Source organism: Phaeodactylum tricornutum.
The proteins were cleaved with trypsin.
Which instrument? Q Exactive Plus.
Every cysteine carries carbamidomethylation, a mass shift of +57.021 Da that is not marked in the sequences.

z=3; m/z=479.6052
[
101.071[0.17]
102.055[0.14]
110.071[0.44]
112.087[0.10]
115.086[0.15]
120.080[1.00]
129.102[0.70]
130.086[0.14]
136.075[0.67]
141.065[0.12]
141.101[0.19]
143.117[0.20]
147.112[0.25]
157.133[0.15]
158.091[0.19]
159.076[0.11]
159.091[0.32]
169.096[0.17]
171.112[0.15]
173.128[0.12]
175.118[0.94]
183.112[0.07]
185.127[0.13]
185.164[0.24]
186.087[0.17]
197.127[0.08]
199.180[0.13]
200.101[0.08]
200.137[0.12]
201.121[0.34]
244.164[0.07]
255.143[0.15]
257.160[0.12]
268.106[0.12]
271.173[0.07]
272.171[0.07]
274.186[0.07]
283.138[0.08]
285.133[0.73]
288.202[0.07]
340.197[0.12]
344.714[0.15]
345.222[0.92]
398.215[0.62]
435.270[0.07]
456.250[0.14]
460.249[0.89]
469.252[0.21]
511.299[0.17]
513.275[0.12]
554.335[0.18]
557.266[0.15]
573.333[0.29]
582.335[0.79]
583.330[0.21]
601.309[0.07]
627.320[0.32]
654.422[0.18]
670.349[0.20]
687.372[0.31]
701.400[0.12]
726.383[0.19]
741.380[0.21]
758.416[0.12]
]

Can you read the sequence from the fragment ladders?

Since the precursor at m/z 479.6052 has charge 3+, its neutral mass is 1435.794 Da.

y ions read from the C-terminal end; the starting point is water plus a proton (19.018):
y1 175.118: +156.100 = R
y2 274.186: +99.068 = V
y3 345.222: +71.036 = A
y4 460.249: +115.027 = D
y5 573.333: +113.084 = L/I
y6 687.372: +114.039 = N
y7 758.416: +71.044 = A
Difference between MH+ and the last y ion: 678.39 = residues not identified by this step

From a start of one proton (1.007), the b ions read from the N-terminal end:
b2 285.133: +284.126 = a mass that would fit F + H
b3 398.215: +113.082 = L/I
b4 511.299: +113.084 = L/I
b5 582.335: +71.036 = A

b 582.335 plus y 758.416 differs from the neutral mass plus two protons by 97.06 = P

So far the sequence reads <284.126>LLAPANLDAVR, with masses in place of the unread parts. Any L could be I.

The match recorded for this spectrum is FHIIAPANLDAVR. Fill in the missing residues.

FH weighs 284.127, for the gap of 284.126.
Whole peptide: calculated 1435.794 Da, measured 1435.794.

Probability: 99%
Annotation:
immonium F	120.080
y1	175.118
y3	345.222
y4	460.249
b5	582.335
b2	285.133
b3	398.215
immonium H	110.071
y6	687.372
y5	573.333
y7-NH3	741.380
y6-NH3	670.349
int(AV-CO)	143.117
int(AP-CO)	141.101
y1-NH3	158.091
int(AP)	169.096
int(AN)	186.087
b4	511.299
int(IA-CO)	157.133
int(AV)	171.112
int(IA)	185.127
y2-NH3	257.160
b6²⁺	340.197
y7	758.416
immonium R-NH3	112.087
int(PAN)	283.138
y2	274.186
int(HIIA)	435.270